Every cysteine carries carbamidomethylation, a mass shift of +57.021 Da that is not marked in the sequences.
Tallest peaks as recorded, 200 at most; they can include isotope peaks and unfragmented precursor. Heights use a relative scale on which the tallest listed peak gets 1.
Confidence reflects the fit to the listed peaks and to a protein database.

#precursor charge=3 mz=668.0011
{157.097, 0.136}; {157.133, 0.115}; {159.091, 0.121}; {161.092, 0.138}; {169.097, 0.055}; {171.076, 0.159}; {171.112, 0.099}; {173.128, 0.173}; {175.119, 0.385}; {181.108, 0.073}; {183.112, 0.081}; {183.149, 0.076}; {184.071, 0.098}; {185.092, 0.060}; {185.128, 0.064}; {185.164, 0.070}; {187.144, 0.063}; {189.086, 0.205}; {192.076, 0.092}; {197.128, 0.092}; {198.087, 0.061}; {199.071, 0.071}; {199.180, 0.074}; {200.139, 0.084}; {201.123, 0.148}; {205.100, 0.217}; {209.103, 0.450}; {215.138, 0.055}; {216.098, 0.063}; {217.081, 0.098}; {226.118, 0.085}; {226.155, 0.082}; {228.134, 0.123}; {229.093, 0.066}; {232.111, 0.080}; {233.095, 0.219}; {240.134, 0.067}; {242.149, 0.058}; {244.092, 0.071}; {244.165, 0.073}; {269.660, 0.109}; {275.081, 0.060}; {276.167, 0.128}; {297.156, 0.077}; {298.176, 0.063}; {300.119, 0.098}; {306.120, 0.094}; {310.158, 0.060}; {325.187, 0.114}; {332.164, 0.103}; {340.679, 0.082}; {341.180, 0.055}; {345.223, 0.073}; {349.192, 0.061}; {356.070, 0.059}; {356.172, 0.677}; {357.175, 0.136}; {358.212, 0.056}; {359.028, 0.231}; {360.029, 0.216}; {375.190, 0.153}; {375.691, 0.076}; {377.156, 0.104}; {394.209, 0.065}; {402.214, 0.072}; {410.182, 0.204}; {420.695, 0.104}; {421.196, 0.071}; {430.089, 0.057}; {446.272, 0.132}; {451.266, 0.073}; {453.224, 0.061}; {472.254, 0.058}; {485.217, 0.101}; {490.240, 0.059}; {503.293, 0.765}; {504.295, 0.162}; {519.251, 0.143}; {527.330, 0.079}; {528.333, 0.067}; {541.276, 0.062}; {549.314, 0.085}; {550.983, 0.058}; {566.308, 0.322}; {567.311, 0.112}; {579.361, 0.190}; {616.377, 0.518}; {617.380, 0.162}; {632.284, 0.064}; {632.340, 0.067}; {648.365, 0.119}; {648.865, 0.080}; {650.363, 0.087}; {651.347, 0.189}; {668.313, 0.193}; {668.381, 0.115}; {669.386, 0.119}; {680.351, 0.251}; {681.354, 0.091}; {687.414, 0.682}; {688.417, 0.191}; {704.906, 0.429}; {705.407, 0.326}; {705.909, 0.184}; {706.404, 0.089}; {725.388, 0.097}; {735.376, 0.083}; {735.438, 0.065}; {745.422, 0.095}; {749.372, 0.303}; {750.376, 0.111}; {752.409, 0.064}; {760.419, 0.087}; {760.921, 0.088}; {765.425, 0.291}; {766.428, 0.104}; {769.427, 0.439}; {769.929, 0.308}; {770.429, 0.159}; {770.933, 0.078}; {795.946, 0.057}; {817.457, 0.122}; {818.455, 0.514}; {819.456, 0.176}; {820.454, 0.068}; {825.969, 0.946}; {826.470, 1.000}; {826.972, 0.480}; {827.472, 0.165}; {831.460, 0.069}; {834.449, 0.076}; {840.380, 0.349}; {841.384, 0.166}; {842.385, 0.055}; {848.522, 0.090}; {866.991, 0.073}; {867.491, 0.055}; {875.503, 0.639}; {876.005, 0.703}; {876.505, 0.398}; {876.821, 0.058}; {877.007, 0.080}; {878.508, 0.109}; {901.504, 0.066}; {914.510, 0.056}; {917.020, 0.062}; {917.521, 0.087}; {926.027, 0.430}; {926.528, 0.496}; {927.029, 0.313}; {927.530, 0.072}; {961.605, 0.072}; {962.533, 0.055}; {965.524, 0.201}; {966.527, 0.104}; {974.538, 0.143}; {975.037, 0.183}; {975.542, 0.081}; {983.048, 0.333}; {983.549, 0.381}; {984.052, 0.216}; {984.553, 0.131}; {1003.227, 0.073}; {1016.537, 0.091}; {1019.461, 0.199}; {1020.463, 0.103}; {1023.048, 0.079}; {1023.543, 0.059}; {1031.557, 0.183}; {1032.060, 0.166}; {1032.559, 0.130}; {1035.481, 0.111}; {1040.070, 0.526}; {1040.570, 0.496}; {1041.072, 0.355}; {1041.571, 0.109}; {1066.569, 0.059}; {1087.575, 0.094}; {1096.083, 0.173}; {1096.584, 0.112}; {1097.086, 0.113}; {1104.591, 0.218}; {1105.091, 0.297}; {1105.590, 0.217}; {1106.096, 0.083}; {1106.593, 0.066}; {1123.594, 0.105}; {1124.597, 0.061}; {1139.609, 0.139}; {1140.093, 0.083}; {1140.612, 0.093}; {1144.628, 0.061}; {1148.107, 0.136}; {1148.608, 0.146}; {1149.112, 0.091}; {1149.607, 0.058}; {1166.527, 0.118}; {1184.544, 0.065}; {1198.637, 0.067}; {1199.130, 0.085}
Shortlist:
1) TMVQGGGTFGTFMAIGTGIR (99%)
Mods: none; Cleavages seen: 12 of 19; Neutral mass: 2000.981 Da; Stretches of unproven order: T1-M2, Q4-F9, G18-I19
Fragment ions: 175.12 y(1); 198.09 int(GGT-H2O); 205.10 a(2); 216.10 int(GGT); 233.10 b(2); 242.15 int(AIG); 332.16 b(3); 345.22 y(3); 446.27 y(4); 503.29 y(5); 504.30 y(5)+i; 616.38 y(6); 617.38 y(6)+i; 687.41 y(7); 688.42 y(7)+i; 818.46 y(8); 819.46 y(8)+i; 820.45 y(8)+2i; 965.52 y(9); 966.53 y(9)+i; 1019.46 b(11)-H2O; 1020.46 b(11)-H2O+i; 1066.57 y(10); 1123.59 y(11); 1124.60 y(11)+i; 1166.53 b(12)-H2O; 1184.54 b(12)

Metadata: This sample is of Drosophila melanogaster origin. Sample conditions: material: ovary; genotype: transgenic Zucchini-TurboID; treatment: bait: Zucchini-TurboID; extract: streptavidin-enriched biotinylated peptides. For digestion, trypsin was used. The instrument was Orbitrap Eclipse, and the fragmentation method was HCD.